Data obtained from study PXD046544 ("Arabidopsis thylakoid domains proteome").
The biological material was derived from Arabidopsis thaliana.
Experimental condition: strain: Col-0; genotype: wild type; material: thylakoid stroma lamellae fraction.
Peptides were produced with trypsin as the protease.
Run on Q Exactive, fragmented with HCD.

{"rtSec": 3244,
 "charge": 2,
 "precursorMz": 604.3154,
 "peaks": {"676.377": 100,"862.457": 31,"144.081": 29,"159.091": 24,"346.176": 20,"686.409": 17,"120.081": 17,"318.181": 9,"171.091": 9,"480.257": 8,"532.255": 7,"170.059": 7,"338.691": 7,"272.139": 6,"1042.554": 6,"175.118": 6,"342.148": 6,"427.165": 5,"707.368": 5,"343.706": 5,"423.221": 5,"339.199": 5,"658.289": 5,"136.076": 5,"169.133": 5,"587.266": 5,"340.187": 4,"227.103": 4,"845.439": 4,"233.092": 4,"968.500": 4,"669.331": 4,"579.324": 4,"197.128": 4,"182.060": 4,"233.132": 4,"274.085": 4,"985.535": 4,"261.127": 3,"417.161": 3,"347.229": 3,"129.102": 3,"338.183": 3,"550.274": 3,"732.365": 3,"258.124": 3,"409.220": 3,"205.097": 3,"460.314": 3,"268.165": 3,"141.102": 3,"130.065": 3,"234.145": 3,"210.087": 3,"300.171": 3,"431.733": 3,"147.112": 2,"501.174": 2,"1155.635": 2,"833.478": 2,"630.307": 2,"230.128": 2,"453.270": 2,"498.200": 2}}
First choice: (+27.99)-GFIWPVAAYR
Probability: 0.85
Modified residues: formylation on the N-terminus; Calculated monoisotopic mass: 1206.6186 Da; Share of listed intensity explained: 59%; Neutral mass: 1206.616 Da
Identified fragments: 120.081 imm. F, 136.076 imm. Y, 159.091 imm. W, 169.133 int. PV-CO, 175.118 y1, 197.128 int. PV, 205.097 a2, 233.092 b2, 268.165 int. PVA, 300.171 int. IW, 318.181 a3, 338.183 y2, 338.691 y6 2+, 339.199 int. PVAA, 346.176 b3, 409.220 y3, 423.221 y7-NH3 2+, 431.733 y7 2+, 480.257 y4, 532.255 b4, 579.324 y5, 676.377 y6, 862.457 y7